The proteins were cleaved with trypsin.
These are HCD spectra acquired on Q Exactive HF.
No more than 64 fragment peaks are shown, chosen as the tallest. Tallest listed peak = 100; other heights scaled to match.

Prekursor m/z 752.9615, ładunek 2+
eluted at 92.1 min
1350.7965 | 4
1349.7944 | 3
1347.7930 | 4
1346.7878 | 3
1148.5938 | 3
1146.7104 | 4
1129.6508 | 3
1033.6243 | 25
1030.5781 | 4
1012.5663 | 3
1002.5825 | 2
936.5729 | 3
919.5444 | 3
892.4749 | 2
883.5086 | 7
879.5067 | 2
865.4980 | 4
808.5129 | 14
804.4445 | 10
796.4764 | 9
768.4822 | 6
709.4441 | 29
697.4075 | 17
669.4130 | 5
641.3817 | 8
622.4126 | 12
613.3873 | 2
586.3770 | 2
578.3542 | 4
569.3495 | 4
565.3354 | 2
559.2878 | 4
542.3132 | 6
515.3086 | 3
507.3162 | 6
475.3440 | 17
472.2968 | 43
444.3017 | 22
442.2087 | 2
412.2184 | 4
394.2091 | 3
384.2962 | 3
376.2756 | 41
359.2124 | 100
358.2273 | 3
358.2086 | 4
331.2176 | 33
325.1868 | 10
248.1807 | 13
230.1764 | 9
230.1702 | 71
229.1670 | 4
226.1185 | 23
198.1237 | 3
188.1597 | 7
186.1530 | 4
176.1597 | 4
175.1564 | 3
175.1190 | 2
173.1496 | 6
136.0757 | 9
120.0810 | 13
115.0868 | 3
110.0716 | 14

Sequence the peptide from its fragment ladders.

The precursor's neutral mass is 1503.908 Da, given m/z 752.9615 and charge 2+.

y ladder from the C-terminus, baseline water + proton = 19.018:
y1 376.2756: +357.2578 = K(+229.16)
y2 475.3440: +99.0684 = V
y3 622.4126: +147.0686 = F
y4 709.4441: +87.0315 = S
y5 808.5129: +99.0688 = V
y6 936.5729: +128.0600 = Q
y7 1033.6243: +97.0514 = P
y8 1146.7104: +113.0861 = L/I
Remaining mass between the last y ion and MH+: 358.21 = E with the terminal +229.16

We read the b series from the N-terminus, starting from a proton (1.007):
b1 359.2124: +358.2051 = E with the terminal +229.16
b2 472.2968: +113.0844 = L/I
b3 569.3495: +97.0527 = P
b4 697.4075: +128.0580 = Q
b5 796.4764: +99.0689 = V
b6 883.5086: +87.0322 = S
b7 1030.5781: +147.0695 = F
b8 1129.6508: +99.0727 = V
What is left from the last b ion to MH+ less water: 357.25 = K(+229.16)

Record: peptide [+229.1629]-ELPQVSFVK[+229.1629], matched; mass 1503.907 Da, calculated. Telling L from I takes more than these masses.

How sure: very high, 99%
Ions assigned: {"F immonium": 120.0810, "int PQ-CO": 198.1237, "int PQ": 226.1185, "cleaved tag": 230.1702, "int PQV": 325.1868, "a1": 331.2176, "b1": 359.2124, "y1": 376.2756, "int PQVS": 412.2184, "a2": 444.3017, "b2": 472.2968, "y2": 475.3440, "int PQVSF": 559.2878, "b3": 569.3495, "y3": 622.4126, "a4": 669.4130, "b4": 697.4075, "y4": 709.4441, "a5": 768.4822, "b5": 796.4764, "y5": 808.5129, "b6-H2O": 865.4980, "b6": 883.5086, "y6-NH3": 919.5444, "y6": 936.5729, "a7": 1002.5825, "b7-H2O": 1012.5663, "b7": 1030.5781, "y7": 1033.6243, "b8": 1129.6508, "y8": 1146.7104}